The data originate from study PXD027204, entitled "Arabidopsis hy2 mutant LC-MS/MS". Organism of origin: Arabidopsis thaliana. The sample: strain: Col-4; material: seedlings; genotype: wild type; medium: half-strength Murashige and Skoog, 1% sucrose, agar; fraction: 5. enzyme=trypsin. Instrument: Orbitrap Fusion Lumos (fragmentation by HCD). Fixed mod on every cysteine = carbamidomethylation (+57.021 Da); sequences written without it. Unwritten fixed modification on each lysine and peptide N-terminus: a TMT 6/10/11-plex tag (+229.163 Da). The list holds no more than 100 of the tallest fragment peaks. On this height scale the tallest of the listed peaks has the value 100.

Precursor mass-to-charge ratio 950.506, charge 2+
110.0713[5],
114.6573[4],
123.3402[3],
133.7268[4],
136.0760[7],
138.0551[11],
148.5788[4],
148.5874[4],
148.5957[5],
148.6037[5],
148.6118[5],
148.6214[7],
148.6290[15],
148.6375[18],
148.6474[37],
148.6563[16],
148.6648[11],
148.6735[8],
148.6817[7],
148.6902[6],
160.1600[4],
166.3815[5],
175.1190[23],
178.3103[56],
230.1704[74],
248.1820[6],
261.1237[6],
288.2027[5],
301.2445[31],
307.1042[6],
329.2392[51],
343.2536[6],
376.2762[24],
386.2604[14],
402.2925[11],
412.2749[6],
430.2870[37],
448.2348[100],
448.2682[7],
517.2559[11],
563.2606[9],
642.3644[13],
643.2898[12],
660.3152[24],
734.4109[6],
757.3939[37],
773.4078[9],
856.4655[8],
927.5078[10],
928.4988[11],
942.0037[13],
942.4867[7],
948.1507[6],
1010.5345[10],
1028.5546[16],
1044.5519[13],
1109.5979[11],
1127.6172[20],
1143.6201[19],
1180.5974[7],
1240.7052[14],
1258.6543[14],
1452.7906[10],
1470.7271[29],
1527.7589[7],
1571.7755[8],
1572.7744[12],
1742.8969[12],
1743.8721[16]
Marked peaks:
ion	m/z
y1	175.1190
whole tag	230.1704
y2	288.2027
a1	301.2445
b1	329.2392
a2	402.2925
b2-H2O	412.2749
b2	430.2870
y3	448.2348
y4	563.2606
b4	642.3644
y5-NH3	643.2898
y5	660.3152
b5	757.3939
b6	856.4655
b7	927.5078
p-NH3++	942.0037
b8-H2O	1010.5345
b8	1028.5546
y9	1044.5519
b9-H2O	1109.5979
b9	1127.6172
y10	1143.6201
b10	1240.7052
y11	1258.6543
b12	1452.7906
y13	1470.7271
y14	1571.7755
y14 isotope	1572.7744
Leading candidate: VTPDDVATVIPN[Deamidated]CLR
Estimated confidence: very high
Elemental formula: C79[13C]4H139N20[15N]O27S
Backbone bonds with an ion: 13 of 14
Observed mass: 1898.997 Da